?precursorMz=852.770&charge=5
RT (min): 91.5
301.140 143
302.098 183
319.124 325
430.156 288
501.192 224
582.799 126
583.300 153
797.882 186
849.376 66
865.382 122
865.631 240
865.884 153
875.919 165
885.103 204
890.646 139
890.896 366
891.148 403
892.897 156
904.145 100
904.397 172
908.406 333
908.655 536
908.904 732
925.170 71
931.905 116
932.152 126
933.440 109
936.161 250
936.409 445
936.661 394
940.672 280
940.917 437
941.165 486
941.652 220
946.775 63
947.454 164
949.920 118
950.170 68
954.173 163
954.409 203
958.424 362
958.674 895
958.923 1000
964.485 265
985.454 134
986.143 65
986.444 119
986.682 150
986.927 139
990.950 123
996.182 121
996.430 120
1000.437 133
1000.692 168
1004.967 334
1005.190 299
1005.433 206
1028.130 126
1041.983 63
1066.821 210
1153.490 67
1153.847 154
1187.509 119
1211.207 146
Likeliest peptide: DEGQAEATNM(ox)DEDADGKKEQTDDGVSVEDTVMKENVESK [90%]
Elemental formula: C168H271N47O78S2 | Calculated mass: 4258.8125 Da | Bonds covered: 12 of 38 | Measured neutral mass: 4258.814 Da | Order taken from the database: D1-G3, E6-T8, N9-D11, E12-D13, A14-T21, G24-V25, S26-D29, T30-V31, M32-K39
Labelled peaks:
302.098 → b3
430.156 → b4
501.192 → b5
582.799 → y10^2+
583.300 → y10^2+ M+1
797.882 → y14^2+
849.376 → prec-17^5+
875.919 → y16^2+
933.440 → y17^2+
946.775 → y26^3+
947.454 → y8-17
964.485 → y8
990.950 → y18^2+
1028.130 → y28^3+
1153.490 → y31^3+

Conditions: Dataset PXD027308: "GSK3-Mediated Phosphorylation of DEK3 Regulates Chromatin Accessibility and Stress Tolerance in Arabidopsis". The sample was obtained from Arabidopsis thaliana. Experimental condition: material: seedling nuclei; time: 10 days old; genotype: DEK3 T313A-GFP (phospho-null); treatment: GFP immunoprecipitation; extract: anti-GFP pull-down of cross-linked nuclear extract. The proteins had been digested by trypsin. For these measurements the instrument was Q Exactive and fragmentation was done by HCD.